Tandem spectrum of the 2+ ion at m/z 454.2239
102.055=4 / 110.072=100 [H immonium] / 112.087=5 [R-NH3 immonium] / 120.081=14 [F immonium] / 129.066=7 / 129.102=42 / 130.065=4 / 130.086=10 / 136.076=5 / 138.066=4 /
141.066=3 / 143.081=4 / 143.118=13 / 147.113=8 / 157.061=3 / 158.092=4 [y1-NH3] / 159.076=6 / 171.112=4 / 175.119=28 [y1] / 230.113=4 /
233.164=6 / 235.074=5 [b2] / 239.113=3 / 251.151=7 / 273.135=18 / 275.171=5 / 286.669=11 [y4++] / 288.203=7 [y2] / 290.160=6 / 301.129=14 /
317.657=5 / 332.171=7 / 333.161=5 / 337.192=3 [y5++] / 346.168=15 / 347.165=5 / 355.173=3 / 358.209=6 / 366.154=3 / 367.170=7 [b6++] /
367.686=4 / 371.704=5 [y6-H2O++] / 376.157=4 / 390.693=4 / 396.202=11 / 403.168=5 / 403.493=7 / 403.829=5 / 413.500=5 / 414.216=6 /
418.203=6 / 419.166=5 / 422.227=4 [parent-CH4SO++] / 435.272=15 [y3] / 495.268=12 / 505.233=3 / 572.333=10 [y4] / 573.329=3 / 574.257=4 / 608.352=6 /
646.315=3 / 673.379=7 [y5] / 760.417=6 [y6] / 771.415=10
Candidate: M[+15.9949]STHFIR
Probability: 90%
Modified residues: oxidation on M1; Theoretical neutral mass: 906.4382 Da; Share of listed intensity explained: 41%; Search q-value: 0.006; Observed mass: 906.433 Da; Stretches of unproven order: none

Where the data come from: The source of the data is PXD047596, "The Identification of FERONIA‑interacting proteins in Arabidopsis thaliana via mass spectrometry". The material is from Arabidopsis thaliana. The proteins underwent trypsin digestion. Acquired on Q Exactive HF-X with HCD.